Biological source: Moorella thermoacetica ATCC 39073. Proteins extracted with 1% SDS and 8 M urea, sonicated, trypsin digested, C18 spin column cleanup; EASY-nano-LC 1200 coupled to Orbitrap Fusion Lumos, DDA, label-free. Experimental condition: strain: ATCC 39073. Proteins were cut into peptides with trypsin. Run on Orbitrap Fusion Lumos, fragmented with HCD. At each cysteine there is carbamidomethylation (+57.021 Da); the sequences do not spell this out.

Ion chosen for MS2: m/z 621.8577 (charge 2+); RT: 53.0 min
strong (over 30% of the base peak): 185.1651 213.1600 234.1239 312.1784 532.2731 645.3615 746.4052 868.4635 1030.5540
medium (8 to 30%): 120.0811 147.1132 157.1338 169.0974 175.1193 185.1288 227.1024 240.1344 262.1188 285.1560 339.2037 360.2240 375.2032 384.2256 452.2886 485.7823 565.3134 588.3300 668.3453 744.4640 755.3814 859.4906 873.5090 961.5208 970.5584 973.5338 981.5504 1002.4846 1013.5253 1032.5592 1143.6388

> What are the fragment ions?
147.11 = y1, 360.22 = y3, 532.27 = y5, 645.36 = y6, 746.41 = y7, 859.49 = y8, 973.53 = y9, 1030.55 = y10, 1143.64 = y11, 213.16 = b2, 384.23 = b4, 1013.53 = y10-17, 185.17 = a2, 285.16 = int. LGN

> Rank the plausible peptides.
1) VLGNITIGDNVK (prob. 99%)

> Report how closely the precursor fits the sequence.
A theoretical m/z of 621.8563 puts the error at +2.3 ppm.

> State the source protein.
Serine acetyltransferase (Moth_2485, Q2RFM2), residues 135 to 146 (not unique: other genes encoding it, 1).

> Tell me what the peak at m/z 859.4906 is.
mz=859.4906; ion=y8; description=the last 8 residues (ITIGDNVK), charge 1+

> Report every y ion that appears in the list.
y1, y3, y5, y6, y7, y8, y9, y10 and y11.